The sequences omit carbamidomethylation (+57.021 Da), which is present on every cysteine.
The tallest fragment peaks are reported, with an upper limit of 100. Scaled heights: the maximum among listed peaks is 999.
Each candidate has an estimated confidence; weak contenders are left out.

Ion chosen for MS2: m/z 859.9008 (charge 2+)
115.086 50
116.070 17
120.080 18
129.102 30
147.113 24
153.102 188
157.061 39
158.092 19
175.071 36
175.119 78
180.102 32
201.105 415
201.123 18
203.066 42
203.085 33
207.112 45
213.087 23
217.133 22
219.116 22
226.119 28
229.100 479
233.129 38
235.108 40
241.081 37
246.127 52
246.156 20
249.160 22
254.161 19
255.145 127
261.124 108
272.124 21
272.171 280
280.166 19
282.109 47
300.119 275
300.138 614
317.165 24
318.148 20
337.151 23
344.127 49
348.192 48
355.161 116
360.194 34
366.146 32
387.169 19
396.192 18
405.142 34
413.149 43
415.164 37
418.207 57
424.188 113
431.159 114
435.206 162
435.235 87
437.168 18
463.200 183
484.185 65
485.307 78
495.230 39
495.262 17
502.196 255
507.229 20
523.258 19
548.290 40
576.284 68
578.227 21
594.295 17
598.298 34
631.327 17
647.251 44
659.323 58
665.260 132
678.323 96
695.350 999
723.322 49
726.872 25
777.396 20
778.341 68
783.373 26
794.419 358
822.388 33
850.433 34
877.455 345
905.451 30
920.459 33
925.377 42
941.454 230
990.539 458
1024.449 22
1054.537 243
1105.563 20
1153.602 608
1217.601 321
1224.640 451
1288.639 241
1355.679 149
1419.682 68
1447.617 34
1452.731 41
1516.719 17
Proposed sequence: SDPMAYLM(+15.99)VPYYPR [99%]
Elemental formula: C79H115N17O22S2
Share of listed intensity explained: 85%
Bond coverage: 12 of 13
Organism: Homo sapiens
Observed mass: 1717.787 Da
Residues the ladder does not order: S1-D2
Fragment assignments:
* 158.092 = y1-NH3+
* 175.071 = a2+
* 175.119 = y1+
* 201.105 = int. PM-CO
* 203.066 = b2+
* 203.085 = int. MA
* 207.112 = int. AY-CO
* 213.087 = int. DP
* 229.100 = int. PM
* 235.108 = int. AY
* 254.161 = y2-H2O+
* 255.145 = y2-NH3+
* 261.124 = int. LM(+15.99)
* 272.124 = a3+
* 272.171 = y2+
* 282.109 = b3-H2O+
* 300.119 = b3+
* 300.138 = int. PMA
* 344.127 = int. DPM
* 348.192 = int. AYL
* 360.194 = int. LM(+15.99)V
* 366.146 = int. MAY
* 413.149 = b4-H2O+
* 415.164 = int. DPMA
* 418.207 = y3-NH3+
* 424.188 = int. YLM(+15.99)
* 431.159 = b4+
* 435.235 = y3+
* 463.200 = int. PMAY
* 484.185 = b5-H2O+
* 495.230 = int. AYLM(+15.99)
* 502.196 = b5+
* 507.229 = int. M(+15.99)VPY
* 523.258 = int. YLM(+15.99)V
* 576.284 = int. PMAYL
* 598.298 = y4+
* 647.251 = b6-H2O+
* 665.260 = b6+
* 678.323 = y5-NH3+
* 695.350 = y5+
* 723.322 = int. PMAYLM(+15.99)
* 777.396 = y6-NH3+
* 778.341 = b7+
* 794.419 = y6+
* 877.455 = y7-CH4SO+
* 925.377 = b8+
* 941.454 = y7+
* 990.539 = y8-CH4SO+
* 1024.449 = b9+
* 1054.537 = y8+
* 1153.602 = y9-CH4SO+
* 1217.601 = y9+
* 1224.640 = y10-CH4SO+
* 1288.639 = y10+
* 1355.679 = y11-CH4SO+
* 1419.682 = y11+
* 1447.617 = b12+
* 1452.731 = y12-CH4SO+
* 1516.719 = y12+

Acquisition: Source organism: Homo sapiens. Conditions of this sample: clinical group: histologically normal; time: adult; material: testis; extract: basic reversed-phase peptide fractionation; method: basic reversed-phase fractionation, LTQ Orbitrap Elite; fraction: 04. Proteolysis was carried out with trypsin. Which fragmentation method? HCD.